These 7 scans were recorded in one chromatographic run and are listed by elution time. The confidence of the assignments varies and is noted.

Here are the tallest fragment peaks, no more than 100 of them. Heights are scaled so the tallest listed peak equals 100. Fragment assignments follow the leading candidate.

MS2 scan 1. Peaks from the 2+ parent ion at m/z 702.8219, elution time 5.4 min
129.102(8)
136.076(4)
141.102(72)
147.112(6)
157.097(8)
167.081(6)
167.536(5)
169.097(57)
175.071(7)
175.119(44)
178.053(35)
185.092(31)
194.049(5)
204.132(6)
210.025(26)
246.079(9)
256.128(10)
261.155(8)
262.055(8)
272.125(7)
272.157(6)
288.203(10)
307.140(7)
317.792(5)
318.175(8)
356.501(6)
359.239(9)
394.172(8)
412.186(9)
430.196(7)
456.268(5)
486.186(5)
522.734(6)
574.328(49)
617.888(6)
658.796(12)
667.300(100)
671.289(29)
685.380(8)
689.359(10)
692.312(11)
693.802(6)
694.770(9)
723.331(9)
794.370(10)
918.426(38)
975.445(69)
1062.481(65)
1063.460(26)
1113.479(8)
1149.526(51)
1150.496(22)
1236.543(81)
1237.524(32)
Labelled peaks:
y1: 175.119
y2: 288.203
y3: 359.239
y5: 574.328
y6: 689.359
y8: 918.426
y9: 975.445
y10: 1062.481
y11: 1149.526
y12: 1236.543
y13^2+: 667.300
b2: 169.097
b3: 256.128
b5: 430.196
y10-H2O^2+: 522.734
y13-NH3^2+: 658.796
b5-H2O: 412.186
a2: 141.102
internal PS-CO: 157.097
internal PS-H2O: 167.081
internal SS: 175.071
internal PS: 185.092
internal PSS: 272.125
Top candidate: APSSSGGD[+57.0215]DSQALR
Estimated probability: 65%
Next best: APSSSGGDD[+57.0215]SQALR (confidence 5%); none of these (confidence 30%)
The site of the modification is ambiguous.

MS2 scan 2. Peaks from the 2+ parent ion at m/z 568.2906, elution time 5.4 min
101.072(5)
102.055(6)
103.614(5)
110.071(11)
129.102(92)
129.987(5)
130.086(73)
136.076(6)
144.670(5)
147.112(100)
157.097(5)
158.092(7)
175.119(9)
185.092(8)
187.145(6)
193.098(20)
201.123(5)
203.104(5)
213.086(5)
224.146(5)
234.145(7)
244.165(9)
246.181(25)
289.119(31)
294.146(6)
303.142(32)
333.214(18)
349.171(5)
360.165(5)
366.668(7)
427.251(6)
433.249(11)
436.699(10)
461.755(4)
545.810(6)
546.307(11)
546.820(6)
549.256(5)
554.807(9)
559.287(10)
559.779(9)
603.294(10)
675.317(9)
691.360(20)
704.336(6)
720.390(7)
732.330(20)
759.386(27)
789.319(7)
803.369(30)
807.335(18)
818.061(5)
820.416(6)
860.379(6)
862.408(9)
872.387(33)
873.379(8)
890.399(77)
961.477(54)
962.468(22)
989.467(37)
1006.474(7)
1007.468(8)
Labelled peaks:
y1: 147.112
y2: 246.181
y3: 333.214
y7: 759.386
b5: 732.330
b5^2+: 366.668
b6: 803.369
b7: 890.399
b8: 989.467
y1-H2O: 129.102
y1-NH3: 130.086
b2-NH3: 360.165
b7-H2O: 872.387
b7-NH3: 873.379
b7-H2O^2+: 436.699
a1: 193.098
a5: 704.336
a7: 862.408
a8: 961.477
p-H2O^2+: 559.287
p-NH3^2+: 559.779
imm(E): 102.055
imm(Y): 136.076
Top candidate: [+57.0215]-YRPEEASVK
Estimated probability: 70%
Next best: none of these (confidence 30%)

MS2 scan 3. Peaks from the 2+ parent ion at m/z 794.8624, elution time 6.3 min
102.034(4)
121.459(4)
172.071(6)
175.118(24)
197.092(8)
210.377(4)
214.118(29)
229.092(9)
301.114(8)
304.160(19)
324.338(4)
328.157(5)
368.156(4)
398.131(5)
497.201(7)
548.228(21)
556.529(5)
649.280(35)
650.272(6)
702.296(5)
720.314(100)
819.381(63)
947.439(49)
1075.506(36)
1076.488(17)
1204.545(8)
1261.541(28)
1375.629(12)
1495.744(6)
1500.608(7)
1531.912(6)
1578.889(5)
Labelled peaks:
y1: 175.118
y2: 304.160
y4: 548.228
y5: 649.280
y6: 720.314
y7: 819.381
y8: 947.439
y9: 1075.506
y10: 1204.545
y11: 1261.541
y12: 1375.629
b2: 214.118
b3: 328.157
y6-H2O: 702.296
b2-NH3: 197.092
b4-NH3: 368.156
b5-NH3: 497.201
internal NG: 172.071
internal NN: 229.092
internal NGE: 301.114
Top candidate: VNNGEQQVATS[+27.9949]EER
Estimated probability: 85%
Next best: none of these (confidence 15%)
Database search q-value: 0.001

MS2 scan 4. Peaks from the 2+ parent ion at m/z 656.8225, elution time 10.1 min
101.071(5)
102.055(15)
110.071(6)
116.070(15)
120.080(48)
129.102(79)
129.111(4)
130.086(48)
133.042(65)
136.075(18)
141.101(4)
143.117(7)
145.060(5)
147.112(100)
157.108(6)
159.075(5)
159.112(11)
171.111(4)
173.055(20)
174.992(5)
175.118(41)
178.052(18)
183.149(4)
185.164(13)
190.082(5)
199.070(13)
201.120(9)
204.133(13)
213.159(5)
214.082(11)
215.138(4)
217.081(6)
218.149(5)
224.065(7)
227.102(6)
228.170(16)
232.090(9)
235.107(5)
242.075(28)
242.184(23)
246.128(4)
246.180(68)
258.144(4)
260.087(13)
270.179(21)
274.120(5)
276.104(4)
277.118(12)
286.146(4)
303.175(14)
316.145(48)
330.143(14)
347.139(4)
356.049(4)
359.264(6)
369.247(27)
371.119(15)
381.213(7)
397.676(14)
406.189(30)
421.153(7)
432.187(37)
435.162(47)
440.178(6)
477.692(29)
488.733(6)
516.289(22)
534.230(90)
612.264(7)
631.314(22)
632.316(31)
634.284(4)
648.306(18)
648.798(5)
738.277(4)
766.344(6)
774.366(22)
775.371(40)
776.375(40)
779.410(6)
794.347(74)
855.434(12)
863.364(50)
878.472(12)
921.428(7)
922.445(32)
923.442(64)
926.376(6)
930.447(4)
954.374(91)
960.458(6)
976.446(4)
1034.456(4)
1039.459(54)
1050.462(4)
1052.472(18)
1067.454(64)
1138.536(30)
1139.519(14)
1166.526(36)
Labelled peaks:
y1: 147.112
y2: 246.180
y3: 359.264
y6: 779.410
y7: 878.472
b3: 435.162
b4: 534.230
b5^2+: 316.145
b6: 794.347
b6^2+: 397.676
b7: 954.374
b7^2+: 477.692
b8: 1067.454
b9: 1166.526
y1-H2O: 129.102
y1-NH3: 130.086
y2-H2O: 228.170
a1: 129.111
a7: 926.376
a8: 1039.459
a9: 1138.536
p-NH3^2+: 648.306
internal PYC[+57.0215]: 421.153
imm(C(cam)): 133.042
imm(Y): 136.075
Top candidate: RM[+31.9898]DVPYC[+57.0215]IVK
Estimated probability: 85%
Next best: none of these (confidence 15%)
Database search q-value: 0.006

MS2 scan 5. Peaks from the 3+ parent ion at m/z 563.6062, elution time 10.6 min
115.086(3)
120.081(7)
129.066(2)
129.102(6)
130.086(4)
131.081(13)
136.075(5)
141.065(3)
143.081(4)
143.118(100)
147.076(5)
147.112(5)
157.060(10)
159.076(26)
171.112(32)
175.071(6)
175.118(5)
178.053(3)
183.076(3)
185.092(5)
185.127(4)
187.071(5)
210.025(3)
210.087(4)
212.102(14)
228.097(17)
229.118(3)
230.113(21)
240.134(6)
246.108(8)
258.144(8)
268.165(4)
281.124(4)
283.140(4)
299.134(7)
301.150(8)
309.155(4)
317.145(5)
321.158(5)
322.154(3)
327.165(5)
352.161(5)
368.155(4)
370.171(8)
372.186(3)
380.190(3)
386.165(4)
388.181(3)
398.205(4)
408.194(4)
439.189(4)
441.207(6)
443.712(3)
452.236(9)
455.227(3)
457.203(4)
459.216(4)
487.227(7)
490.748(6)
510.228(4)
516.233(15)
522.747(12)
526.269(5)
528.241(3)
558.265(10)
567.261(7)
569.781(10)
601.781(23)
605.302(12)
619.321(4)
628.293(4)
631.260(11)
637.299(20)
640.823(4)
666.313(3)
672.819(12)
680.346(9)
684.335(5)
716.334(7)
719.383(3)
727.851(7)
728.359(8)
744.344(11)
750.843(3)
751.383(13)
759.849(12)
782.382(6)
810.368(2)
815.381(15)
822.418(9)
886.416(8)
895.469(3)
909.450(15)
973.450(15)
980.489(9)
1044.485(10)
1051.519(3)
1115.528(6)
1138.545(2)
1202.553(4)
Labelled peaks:
y1: 175.118
y2: 322.154
y3: 516.233
y4: 631.260
y5: 744.344
y6: 815.381
y6^2+: 408.194
y7: 886.416
y7^2+: 443.712
y8: 973.450
y8^2+: 487.227
y9: 1044.485
y9^2+: 522.747
y10: 1115.528
y10^2+: 558.265
y11: 1202.553
y11^2+: 601.781
y12^2+: 637.299
y13^2+: 672.819
y14^2+: 716.334
y15^2+: 759.849
b2: 171.112
b3: 258.144
b15^2+: 684.335
y3-CH4SO: 452.236
y4-CH4SO: 567.261
y5-CH4SO: 680.346
y6-CH4SO: 751.383
y7-CH4SO: 822.418
y8-CH4SO: 909.450
y8-CH4SO^2+: 455.227
y9-CH4SO: 980.489
y9-CH4SO^2+: 490.748
y10-CH4SO: 1051.519
y10-CH4SO^2+: 526.269
y11-CH4SO^2+: 569.781
y12-CH4SO^2+: 605.302
y12-H2O^2+: 628.293
y13-CH4SO^2+: 640.823
y15-CH4SO^2+: 727.851
y15-H2O^2+: 750.843
b3-H2O: 240.134
b4-H2O: 327.165
b5-H2O: 398.205
a2: 143.118
internal AA-CO: 115.086
internal SA-CO: 131.081
internal SA-H2O: 141.065
internal AA: 143.081
internal SS-CO: 147.076
internal SS-H2O: 157.060
internal SA: 159.076
internal SS: 175.071
internal AI: 185.127
internal SAA-H2O: 212.102
internal SSA-H2O: 228.097
internal ID: 229.118
internal SAA: 230.113
internal SSA: 246.108
internal AASA: 301.150
internal SSAA: 317.145
y15-CH4SO^2+ 13C: 728.359
Top candidate: GLSSAASAASAAIDH[+57.0215]M[+15.9949]R
Estimated probability: 60%
Next best: GLSSAASAASAAID[+57.0215]HM[+15.9949]R (confidence 30%)
The site of the modification is ambiguous.

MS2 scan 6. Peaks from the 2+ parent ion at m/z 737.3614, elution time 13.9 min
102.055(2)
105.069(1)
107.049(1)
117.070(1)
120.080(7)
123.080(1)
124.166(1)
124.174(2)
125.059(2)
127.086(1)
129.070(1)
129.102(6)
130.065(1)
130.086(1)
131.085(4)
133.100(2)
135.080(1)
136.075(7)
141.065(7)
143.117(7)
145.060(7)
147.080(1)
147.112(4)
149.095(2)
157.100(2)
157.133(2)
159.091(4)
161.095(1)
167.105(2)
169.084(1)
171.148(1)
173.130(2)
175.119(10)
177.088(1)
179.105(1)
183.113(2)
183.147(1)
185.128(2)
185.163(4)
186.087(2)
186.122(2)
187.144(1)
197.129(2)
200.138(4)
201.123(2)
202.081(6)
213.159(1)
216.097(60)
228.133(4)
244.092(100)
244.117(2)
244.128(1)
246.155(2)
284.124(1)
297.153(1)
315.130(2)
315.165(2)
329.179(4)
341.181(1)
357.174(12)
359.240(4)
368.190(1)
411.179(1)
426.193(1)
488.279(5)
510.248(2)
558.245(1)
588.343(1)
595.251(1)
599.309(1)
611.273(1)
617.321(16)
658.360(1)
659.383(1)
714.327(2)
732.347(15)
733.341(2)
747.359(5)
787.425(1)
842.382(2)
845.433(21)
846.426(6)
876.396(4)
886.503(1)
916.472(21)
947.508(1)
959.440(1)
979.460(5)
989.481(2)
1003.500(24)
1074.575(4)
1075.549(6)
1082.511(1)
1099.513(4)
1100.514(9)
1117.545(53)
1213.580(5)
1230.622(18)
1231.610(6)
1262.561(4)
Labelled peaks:
y1: 175.119
y2: 246.155
y3: 359.240
y4: 488.279
y5: 617.321
y6: 732.347
y7: 845.433
y8: 916.472
y9: 1003.500
y10: 1117.545
y11: 1230.622
b2: 244.092
b3: 357.174
b5: 558.245
y5-H2O: 599.309
y10-NH3: 1100.514
b6-H2O: 611.273
a1: 145.060
a2: 216.097
a3: 329.179
internal AI-CO: 157.133
internal AI: 185.128
internal IN-CO: 200.138
internal NS: 202.081
internal IN: 228.133
internal INS-H2O: 297.153
internal INS: 315.165
imm(E): 102.055
Top candidate: [+57.0215]-DAINSALDEELAR
Estimated probability: 50%
Next best: D[+57.0215]AINSALDEELAR (confidence 25%); none of these (confidence 25%)
The site of the modification is ambiguous.

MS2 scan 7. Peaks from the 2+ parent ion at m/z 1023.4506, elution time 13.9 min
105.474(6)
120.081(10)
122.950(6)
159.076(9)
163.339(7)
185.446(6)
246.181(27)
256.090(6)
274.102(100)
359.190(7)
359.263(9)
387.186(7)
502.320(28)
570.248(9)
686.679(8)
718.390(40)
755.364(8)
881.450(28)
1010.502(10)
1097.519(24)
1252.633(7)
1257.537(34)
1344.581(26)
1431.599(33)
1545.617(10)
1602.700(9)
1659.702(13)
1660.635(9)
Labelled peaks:
y2: 246.181
y3: 359.263
y4: 502.320
y6: 718.390
y7: 881.450
y8: 1010.502
y9: 1097.519
y10: 1257.537
y11: 1344.581
y12: 1431.599
y14: 1602.700
y15: 1659.702
b2: 159.076
b3: 274.102
b4: 387.186
b3-H2O: 256.090
a4: 359.190
Top candidate: TGDLGGNSSC[+57.0215]SEYTDE[+14.0157]LVK
Estimated probability: 90%
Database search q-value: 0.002

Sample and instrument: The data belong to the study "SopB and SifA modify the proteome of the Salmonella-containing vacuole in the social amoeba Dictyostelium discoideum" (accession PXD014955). Species in the dataset: Dictyostelium discoideum and Salmonella enterica subsp. enterica serovar Typhimurium str. 14028S. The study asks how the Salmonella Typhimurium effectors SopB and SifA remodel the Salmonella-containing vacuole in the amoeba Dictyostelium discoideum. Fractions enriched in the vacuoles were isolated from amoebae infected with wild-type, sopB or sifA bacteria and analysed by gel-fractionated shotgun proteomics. Recorded for this sample: fraction: gel slice 7. Proteins were digested with trypsin. The instrument was Q Exactive, and the fragmentation method was HCD.